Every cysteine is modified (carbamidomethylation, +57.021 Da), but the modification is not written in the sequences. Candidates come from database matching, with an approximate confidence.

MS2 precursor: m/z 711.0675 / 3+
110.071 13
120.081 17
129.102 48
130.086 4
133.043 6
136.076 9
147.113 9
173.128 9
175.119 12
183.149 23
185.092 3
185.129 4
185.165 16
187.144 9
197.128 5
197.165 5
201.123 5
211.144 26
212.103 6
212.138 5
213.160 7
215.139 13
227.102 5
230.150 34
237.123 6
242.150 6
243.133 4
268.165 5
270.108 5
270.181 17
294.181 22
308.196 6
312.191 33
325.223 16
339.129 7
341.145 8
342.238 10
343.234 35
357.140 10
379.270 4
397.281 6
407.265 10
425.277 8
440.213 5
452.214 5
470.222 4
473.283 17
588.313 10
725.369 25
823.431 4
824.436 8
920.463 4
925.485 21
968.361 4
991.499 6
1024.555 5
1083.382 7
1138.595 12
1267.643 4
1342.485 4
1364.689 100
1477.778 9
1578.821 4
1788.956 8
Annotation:
- 175.119: y1
- 473.283: y4
- 588.313: y5
- 725.369: y6
- 824.436: y7
- 925.485: y8
- 1024.555: y9
- 1138.595: y10
- 1267.643: y11
- 1364.689: y12
- 1477.778: y13
- 1578.821: y14
- 1788.956: y16
- 230.150: b2
- 343.234: b3
- 212.138: b2-H2O
- 325.223: b3-H2O
- 173.128: internal VT-CO
- 183.149: internal LP-CO
- 185.129: internal AL
- 187.144: internal LT-CO
- 197.128: internal LT-H2O
- 201.123: internal VT
- 211.144: internal LP
- 215.139: internal LT
- 227.102: internal PE
- 294.181: internal PLT-H2O
- 312.191: internal PLT
- 341.145: internal PEN
- 425.277: internal LPLT
- 440.213: internal PENV
- 110.071: imm. H
Proposed peptide: TKLPLTLPENVTVHDALNR
Chance of being right: 0.99
Other possibilities: nothing close
Formula: C94H159N27O29
Theoretical neutral mass: 2130.1797 Da
Precursor mass error: +0.5 ppm
Cleavages seen: 14 of 18
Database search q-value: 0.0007
Measured neutral mass: 2130.181 Da
Order not shown by the fragments: T1-K2, P4-L5, A16-N18

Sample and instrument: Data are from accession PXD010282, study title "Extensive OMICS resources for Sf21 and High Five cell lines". Organisms in this study: Spodoptera frugiperda and Trichoplusia ni. Experimental condition: strain: Sf21; material: cells; extract: tryptic peptides, high pH reversed-phase prefractionated; method: MaxQuant Andromeda peak list, HCD FTMS. enzyme=trypsin. Peaks come from MaxQuant's processed lists, in which most multiply charged fragments are given as 1+.